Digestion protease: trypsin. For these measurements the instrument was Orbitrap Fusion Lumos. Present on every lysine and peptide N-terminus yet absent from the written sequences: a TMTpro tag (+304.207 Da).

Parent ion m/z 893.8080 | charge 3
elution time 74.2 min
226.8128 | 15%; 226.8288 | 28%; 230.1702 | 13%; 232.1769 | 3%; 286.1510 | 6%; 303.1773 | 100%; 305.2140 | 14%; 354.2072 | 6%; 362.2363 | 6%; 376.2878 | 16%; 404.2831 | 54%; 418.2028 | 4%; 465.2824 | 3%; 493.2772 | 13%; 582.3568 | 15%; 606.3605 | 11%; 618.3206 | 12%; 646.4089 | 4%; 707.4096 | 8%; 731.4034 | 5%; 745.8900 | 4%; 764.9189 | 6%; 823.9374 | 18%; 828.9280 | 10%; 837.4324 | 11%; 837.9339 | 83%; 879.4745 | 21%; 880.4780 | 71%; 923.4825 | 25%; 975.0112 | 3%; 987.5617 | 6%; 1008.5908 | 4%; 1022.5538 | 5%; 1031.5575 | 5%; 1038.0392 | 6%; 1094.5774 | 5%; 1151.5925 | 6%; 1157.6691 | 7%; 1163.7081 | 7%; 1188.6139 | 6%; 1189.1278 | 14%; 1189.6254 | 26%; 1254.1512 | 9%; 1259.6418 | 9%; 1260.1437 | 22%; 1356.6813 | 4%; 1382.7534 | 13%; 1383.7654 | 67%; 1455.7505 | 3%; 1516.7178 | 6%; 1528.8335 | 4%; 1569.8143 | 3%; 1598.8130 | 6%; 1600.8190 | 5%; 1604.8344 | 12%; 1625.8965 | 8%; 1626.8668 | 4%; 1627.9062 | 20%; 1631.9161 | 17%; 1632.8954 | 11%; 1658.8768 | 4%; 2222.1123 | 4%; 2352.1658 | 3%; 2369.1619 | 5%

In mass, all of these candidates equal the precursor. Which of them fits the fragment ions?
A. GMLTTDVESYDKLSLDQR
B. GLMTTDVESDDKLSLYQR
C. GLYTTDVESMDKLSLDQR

A, sequence GMLTTDVESYDKLSLDQR. b and y ions matched: 19 for A, 10 for B and 11 for C.

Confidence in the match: 99%
Marked peaks: [(303.1773, "y(2)"), (418.2028, "y(3)"), (618.3206, "y(5)"), (731.4034, "y(6)"), (1163.7081, "y(7)"), (582.3568, "y(7)^2"), (1528.8335, "y(10)"), (764.9189, "y(10)^2"), (362.2363, "b(1)"), (493.2772, "b(2)"), (606.3605, "b(3)"), (707.4096, "b(4)"), (923.4825, "b(6)"), (1022.5538, "b(7)"), (1151.5925, "b(8)"), (1516.7178, "b(11)"), (975.0112, "b(12)^2"), (1031.5575, "b(13)^2"), (1189.1278, "b(16)^2"), (286.1510, "y(2)-NH3"), (465.2824, "a(2)"), (305.2140, "tag ion"), (1189.6254, "b(16)^2 iso1")]